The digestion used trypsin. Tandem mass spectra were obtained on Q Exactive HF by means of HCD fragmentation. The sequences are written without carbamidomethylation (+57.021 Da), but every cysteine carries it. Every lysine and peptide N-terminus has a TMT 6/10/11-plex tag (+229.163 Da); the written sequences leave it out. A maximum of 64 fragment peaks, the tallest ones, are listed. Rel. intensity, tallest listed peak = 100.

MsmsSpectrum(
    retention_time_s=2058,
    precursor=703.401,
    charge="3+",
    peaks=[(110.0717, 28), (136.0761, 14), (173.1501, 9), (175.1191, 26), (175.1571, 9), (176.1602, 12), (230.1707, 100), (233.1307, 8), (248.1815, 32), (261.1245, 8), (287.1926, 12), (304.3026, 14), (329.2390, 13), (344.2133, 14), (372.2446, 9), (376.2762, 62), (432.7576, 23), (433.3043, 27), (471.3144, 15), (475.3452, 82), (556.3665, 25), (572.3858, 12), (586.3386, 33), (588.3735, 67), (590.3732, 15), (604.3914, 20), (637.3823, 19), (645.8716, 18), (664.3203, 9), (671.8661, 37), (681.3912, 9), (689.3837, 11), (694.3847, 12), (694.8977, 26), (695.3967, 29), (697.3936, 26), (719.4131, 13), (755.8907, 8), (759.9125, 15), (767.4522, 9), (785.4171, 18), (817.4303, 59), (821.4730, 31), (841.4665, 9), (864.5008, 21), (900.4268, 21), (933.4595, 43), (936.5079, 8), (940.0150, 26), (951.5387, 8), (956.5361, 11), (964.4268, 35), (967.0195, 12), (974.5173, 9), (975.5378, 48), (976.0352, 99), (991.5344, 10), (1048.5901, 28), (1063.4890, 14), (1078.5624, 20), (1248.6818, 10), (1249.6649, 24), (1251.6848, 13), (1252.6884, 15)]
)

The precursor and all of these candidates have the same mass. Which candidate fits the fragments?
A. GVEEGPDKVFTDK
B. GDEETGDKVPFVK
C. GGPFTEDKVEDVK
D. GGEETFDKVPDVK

Choose C, GGPFTEDKVEDVK.

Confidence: secure
Annotated peaks: 230.1707 (intact tag), 287.1926 (b1), 344.2133 (b2), 376.2762 (y1), 475.3452 (y2), 588.3735 (y6++), 590.3732 (y3), 637.3823 (y7-NH3++), 689.3837 (b5), 695.3967 (b9++), 697.3936 (parent-H2O+++), 719.4131 (y4), 759.9125 (b10++), 817.4303 (b11++), 933.4595 (b7)
Looks chimeric with: M[Oxidation]DATANDVPSPYEVK, 3+, precursor 704.36. Ions: 604.3914 (y3), 664.3203 (b4), 767.4522 (y4), 864.5008 (y5), 951.5387 (y6), 964.4268 (b7), 1048.5901 (y7), 1063.4890 (b8)